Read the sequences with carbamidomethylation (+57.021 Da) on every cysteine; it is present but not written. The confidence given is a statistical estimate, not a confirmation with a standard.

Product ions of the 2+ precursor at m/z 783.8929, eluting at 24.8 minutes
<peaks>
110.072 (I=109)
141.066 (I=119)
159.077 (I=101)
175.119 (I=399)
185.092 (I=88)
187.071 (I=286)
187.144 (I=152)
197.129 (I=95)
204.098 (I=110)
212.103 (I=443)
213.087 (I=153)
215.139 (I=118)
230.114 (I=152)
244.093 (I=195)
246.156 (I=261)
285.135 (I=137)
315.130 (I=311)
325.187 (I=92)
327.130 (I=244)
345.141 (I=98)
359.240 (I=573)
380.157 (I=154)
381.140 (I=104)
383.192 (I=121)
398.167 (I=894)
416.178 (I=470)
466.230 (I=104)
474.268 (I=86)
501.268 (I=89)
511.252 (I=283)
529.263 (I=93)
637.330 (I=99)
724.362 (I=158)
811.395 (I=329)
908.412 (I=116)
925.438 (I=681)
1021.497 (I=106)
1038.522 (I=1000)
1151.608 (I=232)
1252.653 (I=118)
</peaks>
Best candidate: ADQTILNSSYDIAR
Confidence: very high, 99%
Formula: C66H107N19O25; Calculated monoisotopic mass: 1565.7686 Da; Bond coverage: 12 of 13; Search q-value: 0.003; Precursor neutral mass: 1565.771 Da
Peak labels: [(159.077, "a2"), (175.119, "y1"), (187.071, "b2"), (187.144, "TI-CO internal"), (197.129, "TI-H2O internal"), (212.103, "QT-H2O internal"), (215.139, "TI internal"), (230.114, "QT internal"), (244.093, "DQ internal"), (246.156, "y2"), (315.130, "b3"), (327.130, "DQT-H2O internal"), (345.141, "DQT internal"), (359.240, "y3"), (398.167, "b4-H2O"), (416.178, "b4"), (474.268, "y4"), (501.268, "a5"), (511.252, "b5-H2O"), (529.263, "b5"), (637.330, "y5"), (724.362, "y6"), (811.395, "y7"), (908.412, "y8-NH3"), (925.438, "y8"), (1021.497, "y9-NH3"), (1038.522, "y9"), (1151.608, "y10"), (1252.653, "y11")]

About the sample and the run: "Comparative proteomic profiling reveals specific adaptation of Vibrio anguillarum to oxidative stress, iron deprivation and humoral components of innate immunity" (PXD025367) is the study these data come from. This sample is of Vibrio anguillarum origin. The enzyme used for digestion was trypsin. Instrument and fragmentation method: Q Exactive, HCD.